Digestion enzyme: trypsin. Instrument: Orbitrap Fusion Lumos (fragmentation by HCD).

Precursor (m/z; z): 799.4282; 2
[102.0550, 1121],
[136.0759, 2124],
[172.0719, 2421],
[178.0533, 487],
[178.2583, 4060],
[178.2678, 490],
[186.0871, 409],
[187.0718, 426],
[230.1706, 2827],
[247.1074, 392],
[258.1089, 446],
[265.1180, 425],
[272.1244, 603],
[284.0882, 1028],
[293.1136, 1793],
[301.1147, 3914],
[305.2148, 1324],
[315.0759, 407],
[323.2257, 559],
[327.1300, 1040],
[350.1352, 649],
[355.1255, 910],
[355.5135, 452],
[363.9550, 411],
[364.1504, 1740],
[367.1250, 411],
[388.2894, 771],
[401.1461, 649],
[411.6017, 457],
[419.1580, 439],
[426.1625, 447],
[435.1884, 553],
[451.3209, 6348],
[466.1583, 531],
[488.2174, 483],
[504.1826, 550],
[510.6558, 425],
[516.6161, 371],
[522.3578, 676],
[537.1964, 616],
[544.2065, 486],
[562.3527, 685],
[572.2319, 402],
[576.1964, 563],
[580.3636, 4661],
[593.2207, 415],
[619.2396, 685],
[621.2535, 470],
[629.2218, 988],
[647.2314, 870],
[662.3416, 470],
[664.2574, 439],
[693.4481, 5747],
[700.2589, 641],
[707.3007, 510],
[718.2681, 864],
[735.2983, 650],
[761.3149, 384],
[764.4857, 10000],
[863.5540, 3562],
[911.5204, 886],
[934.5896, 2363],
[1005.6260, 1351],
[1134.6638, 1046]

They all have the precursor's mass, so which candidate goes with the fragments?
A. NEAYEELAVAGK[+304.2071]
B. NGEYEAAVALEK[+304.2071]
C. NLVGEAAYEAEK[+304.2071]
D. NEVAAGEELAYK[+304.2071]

The peptide is NGEYEAAVALEK[+304.2071] (B). Match counts for b and y ions: 1 for A, 13 for B, 2 for C and 1 for D.

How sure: 99%
Peaks accounted for: {"y1": 451.3209, "y2": 580.3636, "y3": 693.4481, "y4": 764.4857, "y5": 863.5540, "y6": 934.5896, "y7": 1005.6260, "y8": 1134.6638, "b2": 172.0719, "b3": 301.1147, "b5": 593.2207, "b6": 664.2574, "b7": 735.2983, "y2-H2O": 562.3527, "b3-NH3": 284.0882, "b5-NH3": 576.1964, "b6-NH3": 647.2314, "b7-NH3": 718.2681, "a7": 707.3007, "internal GE": 187.0718, "internal EY-CO": 265.1180, "internal EAA": 272.1244, "internal EY": 293.1136, "internal GEY": 350.1352, "internal YEA": 364.1504, "internal YEAA": 435.1884, "E immonium": 102.0550, "Y immonium": 136.0759, "cleaved tag": 305.2148}